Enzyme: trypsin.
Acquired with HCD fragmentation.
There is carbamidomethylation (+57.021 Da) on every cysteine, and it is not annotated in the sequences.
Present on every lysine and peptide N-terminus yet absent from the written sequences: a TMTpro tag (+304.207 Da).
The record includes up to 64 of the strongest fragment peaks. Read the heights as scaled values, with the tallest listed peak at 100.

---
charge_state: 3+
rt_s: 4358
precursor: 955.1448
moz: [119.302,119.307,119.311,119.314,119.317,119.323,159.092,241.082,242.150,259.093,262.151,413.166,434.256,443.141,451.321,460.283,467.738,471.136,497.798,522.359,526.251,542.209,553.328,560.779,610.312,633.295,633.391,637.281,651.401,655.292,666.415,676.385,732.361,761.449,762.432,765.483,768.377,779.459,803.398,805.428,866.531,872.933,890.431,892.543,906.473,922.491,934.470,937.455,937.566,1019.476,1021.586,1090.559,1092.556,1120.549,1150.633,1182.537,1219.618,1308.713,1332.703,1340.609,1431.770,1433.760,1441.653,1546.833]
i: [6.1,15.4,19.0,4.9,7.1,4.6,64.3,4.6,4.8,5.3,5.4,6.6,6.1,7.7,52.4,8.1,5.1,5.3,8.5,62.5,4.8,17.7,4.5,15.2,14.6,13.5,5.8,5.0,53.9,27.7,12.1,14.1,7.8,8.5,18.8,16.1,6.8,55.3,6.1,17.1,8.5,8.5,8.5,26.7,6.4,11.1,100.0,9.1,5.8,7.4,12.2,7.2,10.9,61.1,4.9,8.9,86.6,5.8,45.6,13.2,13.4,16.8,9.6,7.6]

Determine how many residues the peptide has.
18 amino acid residues.

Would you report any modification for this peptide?
Yes, modified as follows: phosphorylation on S10.

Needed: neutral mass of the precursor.
Subtract 1.00728 from the m/z and multiply the result by 3: 2862.413 Da.

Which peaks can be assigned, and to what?
ion	m/z
W immonium	159.09
internal EE-H2O	241.08
internal IQ	242.15
internal EE	259.09
b1	434.26
y1	451.32
y2	522.36
y3-H2O	633.39
y3	651.40
b3	676.39
y4-H2O	761.45
y4-NH3	762.43
y4	779.46
b4	805.43
y5	892.54
a5	906.47
precursor-H3PO4³⁺	922.49
b5	934.47
y6	1021.59
a6	1092.56
b6	1120.55
y7	1150.63
b7	1219.62
b8	1332.70
b9	1431.77
y11-H3PO4	1546.83

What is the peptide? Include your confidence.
{"ELEEEWVIVS(ph)DEEIQEAK": "99%"}

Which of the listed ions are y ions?
y1, y2, y3, y4, y5, y6 and y7.